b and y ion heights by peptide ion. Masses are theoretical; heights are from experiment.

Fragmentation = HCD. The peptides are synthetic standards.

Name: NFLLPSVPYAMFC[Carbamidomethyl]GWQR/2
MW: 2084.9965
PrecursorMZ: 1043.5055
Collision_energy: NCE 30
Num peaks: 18
175.119 46 y1
262.119 445 b2
375.203 999 b3
488.287 86 b4
546.278 41 y4
585.340 10 b5
706.309 15 y5
707.823 13 y11^2+
799.866 16 y13^2+
853.377 39 y6
984.418 41 y7
1055.455 57 y8
1218.518 14 y9
1315.571 563 y10
1414.640 31 y11
1501.672 23 y12
1598.724 457 y13
1711.808 27 y14

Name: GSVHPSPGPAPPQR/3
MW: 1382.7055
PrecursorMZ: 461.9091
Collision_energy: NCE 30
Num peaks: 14
175.119 133 y1
249.145 312 y4^2+
333.190 104 y6^2+
360.177 67 b8^2+
381.188 112 b4
400.230 373 y3
408.704 185 b9^2+
444.222 89 b10^2+
497.283 999 y4
565.273 72 b6
568.320 103 y5
665.373 63 y6
719.347 584 b8
887.437 95 b10

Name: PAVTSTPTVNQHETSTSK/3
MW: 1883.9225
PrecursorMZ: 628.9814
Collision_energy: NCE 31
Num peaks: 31
147.113 97 y1
169.097 999 b2
234.145 85 y2
268.166 372 b3
335.193 38 y3
369.213 117 b4
395.190 45 y7^2+
422.225 49 y4
456.245 38 b5
516.241 52 y9^2+
523.272 93 y5
557.293 71 b6
565.775 45 y10^2+
616.299 55 y11^2+
617.315 84 b12^2+
652.315 103 y6
664.826 912 y12^2+
681.836 21 b13^2+
715.350 305 y13^2+
755.393 27 b8
758.866 243 y14^2+
789.374 145 y7
809.389 430 y15^2+
858.924 320 y16^2+
894.442 154 y17^2+
917.432 48 y8
1031.475 197 y9
1130.544 44 y10
1231.591 46 y11
1328.644 275 y12
1516.724 22 y14

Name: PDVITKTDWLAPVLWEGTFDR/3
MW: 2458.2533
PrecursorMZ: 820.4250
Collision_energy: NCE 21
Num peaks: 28
175.119 33 y1
213.087 33 b2
312.155 63 b3
425.239 77 b4
437.214 29 y3
455.706 46 y7^2+
512.248 31 y8^2+
526.287 51 b5
538.262 34 y4
585.314 101 b10^2+
595.283 249 y5
610.309 999 y10^2+
620.832 350 b11^2+
645.828 189 y11^2+
669.359 139 b12^2+
718.893 277 b13^2+
724.326 192 y6
775.435 292 b14^2+
868.475 46 b15^2+
910.405 443 y7
932.996 85 b16^2+
1023.489 170 y8
1122.558 36 y9
1124.094 39 y19^2+
1169.620 144 b10
1219.611 413 y10
1240.657 431 b11
1290.648 39 y11

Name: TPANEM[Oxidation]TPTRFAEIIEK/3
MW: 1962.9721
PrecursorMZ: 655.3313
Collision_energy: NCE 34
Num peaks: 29
147.113 998 y1
199.108 744 b2
270.145 365 b3
276.155 999 y2
384.188 155 b4
389.239 479 y3
502.324 230 y4
513.230 82 b5
553.814 19 y9^2+
558.261 24 b10^2+
602.340 420 y10^2+
631.366 76 y5
631.795 46 b11^2+
652.864 189 y11^2+
660.266 57 b6
667.314 174 b12^2+
726.382 242 y12^2+
731.835 496 b13^2+
761.313 33 b7
788.377 124 b14^2+
790.903 268 y13^2+
844.919 25 b15^2+
847.925 638 y14^2+
849.472 50 y7
883.443 903 y15^2+
931.969 130 y16^2+
1203.673 95 y10
1304.721 35 y11
1462.663 70 b13

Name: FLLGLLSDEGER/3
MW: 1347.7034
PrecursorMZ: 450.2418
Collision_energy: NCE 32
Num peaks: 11
175.119 419 y1
261.160 602 b2
304.162 63 y2
361.183 635 y3
431.265 129 b4
490.226 999 y4
605.253 189 y5
692.285 748 y6
805.369 695 y7
918.453 85 y8
975.474 394 y9